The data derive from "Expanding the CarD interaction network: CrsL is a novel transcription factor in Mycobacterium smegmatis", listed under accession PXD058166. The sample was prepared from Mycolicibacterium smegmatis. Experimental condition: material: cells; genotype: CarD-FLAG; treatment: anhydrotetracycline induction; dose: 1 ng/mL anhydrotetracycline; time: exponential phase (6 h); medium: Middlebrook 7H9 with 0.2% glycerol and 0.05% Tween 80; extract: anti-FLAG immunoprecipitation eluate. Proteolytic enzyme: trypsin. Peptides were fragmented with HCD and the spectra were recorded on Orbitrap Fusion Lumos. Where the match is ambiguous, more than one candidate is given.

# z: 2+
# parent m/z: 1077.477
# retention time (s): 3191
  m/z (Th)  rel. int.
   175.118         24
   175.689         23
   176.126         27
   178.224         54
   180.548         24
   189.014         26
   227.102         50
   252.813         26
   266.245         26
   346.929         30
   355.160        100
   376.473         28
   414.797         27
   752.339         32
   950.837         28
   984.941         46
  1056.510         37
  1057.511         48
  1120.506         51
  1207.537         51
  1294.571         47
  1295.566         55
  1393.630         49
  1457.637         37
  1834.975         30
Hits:
- DAPEQGVYSSPAEAIM[+15.9949]AMDR - uncertain, 55%
- DAPEQGVYSSPAEAIMAM[+15.9949]DR - outside chance, 30%
The fragments leave the site open.
Protein: DNA-directed RNA polymerase subunit beta' (rpoC, A0QS66) | Residues: 605-624 | Taxon: Mycolicibacterium smegmatis | Measured neutral mass: 2152.939 Da
Labelled peaks for the leading candidate:
ion	m/z
internal PEQ	355.16
y(12) isotope	1295.57
y(10)	1120.51
y(11)	1207.54
y(13)-64	1393.63
y(10)-64 isotope	1057.51
y(12)	1294.57
y(10)-64	1056.51
y(13)	1457.64
y(6)	752.34
y(1)	175.12